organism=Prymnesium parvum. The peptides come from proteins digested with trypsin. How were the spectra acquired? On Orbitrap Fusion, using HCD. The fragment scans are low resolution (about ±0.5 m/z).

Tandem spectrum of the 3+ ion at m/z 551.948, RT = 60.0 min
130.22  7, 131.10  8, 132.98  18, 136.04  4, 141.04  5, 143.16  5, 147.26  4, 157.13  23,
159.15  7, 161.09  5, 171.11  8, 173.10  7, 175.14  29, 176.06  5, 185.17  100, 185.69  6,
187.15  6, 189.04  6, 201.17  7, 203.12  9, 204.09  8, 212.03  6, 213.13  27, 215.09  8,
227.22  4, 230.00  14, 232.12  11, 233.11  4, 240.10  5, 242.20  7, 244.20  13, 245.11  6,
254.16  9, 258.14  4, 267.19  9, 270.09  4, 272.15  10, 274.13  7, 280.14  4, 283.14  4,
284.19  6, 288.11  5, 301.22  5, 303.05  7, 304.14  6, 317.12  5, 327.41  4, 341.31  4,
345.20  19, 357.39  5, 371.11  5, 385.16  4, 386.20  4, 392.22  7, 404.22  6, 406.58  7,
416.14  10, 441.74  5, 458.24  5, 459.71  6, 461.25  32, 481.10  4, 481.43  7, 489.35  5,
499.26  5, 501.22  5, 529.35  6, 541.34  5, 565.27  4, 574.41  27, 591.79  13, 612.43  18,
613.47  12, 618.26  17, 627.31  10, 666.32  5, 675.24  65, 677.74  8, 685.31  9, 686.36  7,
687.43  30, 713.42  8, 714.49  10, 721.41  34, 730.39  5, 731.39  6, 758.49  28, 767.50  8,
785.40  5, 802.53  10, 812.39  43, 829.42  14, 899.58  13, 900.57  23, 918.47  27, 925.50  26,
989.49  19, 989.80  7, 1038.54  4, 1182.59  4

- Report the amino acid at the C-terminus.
  That is arginine (R).

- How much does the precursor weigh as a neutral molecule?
  Computed: 1652.822 Da. Method: (m/z − 1.00728) × 3.

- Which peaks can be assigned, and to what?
  175.14 -> y1 +R | 392.22 -> y3 +GC(+57.02) | 618.26 -> y5 +PE | 675.24 -> y6 +G | 812.39 -> y7 +H | 925.50 -> y8 +L | 1038.54 -> y9 +L | 1182.59 -> y11 +GS | 591.79 -> y11(2+) | 627.31 -> y12(2+) +A | 721.41 -> y14(2+) +ST | 213.13 -> b2 +VI | 529.35 -> b6 | 157.13 -> y1-18 | 317.12 -> y2-18 | 185.17 -> a2 | 272.15 -> a3

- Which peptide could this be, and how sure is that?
  VISTAGSLLHGPEGC(+57.02)R (prob. 0.98)

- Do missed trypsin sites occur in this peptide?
  Zero.

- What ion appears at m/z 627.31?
  The ion observed at m/z 627.31 is y12(2+). It represents the last 12 residues (AGSLLHGPEGCR), charge 2+.